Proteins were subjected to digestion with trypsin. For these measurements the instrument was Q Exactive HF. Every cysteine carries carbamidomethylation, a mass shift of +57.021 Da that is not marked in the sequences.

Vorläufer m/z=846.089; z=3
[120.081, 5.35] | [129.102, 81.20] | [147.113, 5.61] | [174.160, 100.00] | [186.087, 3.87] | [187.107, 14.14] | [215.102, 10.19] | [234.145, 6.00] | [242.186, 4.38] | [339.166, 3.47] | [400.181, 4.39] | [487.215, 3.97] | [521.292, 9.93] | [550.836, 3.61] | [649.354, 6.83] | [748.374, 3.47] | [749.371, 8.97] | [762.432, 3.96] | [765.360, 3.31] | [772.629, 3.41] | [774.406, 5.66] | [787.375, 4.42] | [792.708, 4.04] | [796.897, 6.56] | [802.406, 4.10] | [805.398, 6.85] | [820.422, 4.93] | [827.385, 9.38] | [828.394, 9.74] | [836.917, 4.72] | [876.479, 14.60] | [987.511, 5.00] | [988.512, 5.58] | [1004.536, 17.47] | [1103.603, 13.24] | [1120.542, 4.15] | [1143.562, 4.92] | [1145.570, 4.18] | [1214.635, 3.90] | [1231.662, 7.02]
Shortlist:
- DVGQSTTTTTNAQQVQNLQSSLSK (99%)
Formula: C102H174N32O43; Cleavages seen: 12 of 23; Neutral mass: 2535.245 Da
What each peak is:
[120.081, 5.35] (?) | [129.102, 81.20] (y1-18) | [147.113, 5.61] (y1) | [174.160, 100.00] (?) | [186.087, 3.87] (?) | [187.107, 14.14] (a2) | [215.102, 10.19] (b2) | [234.145, 6.00] (y2) | [242.186, 4.38] (?) | [339.166, 3.47] (?) | [400.181, 4.39] (b4) | [487.215, 3.97] (b5) | [521.292, 9.93] (y5) | [550.836, 3.61] (?) | [649.354, 6.83] (y6) | [748.374, 3.47] (?) | [749.371, 8.97] (?) | [762.432, 3.96] (y7) | [765.360, 3.31] (?) | [772.629, 3.41] (?) | [774.406, 5.66] (?) | [787.375, 4.42] (?) | [792.708, 4.04] (?) | [796.897, 6.56] (?) | [802.406, 4.10] (?) | [805.398, 6.85] (?) | [820.422, 4.93] (?) | [827.385, 9.38] (?) | [828.394, 9.74] (?) | [836.917, 4.72] (?) | [876.479, 14.60] (y8) | [987.511, 5.00] (y9-17) | [988.512, 5.58] (y9-17 isotope) | [1004.536, 17.47] (y9) | [1103.603, 13.24] (y10) | [1120.542, 4.15] (?) | [1143.562, 4.92] (?) | [1145.570, 4.18] (?) | [1214.635, 3.90] (y11-17) | [1231.662, 7.02] (y11)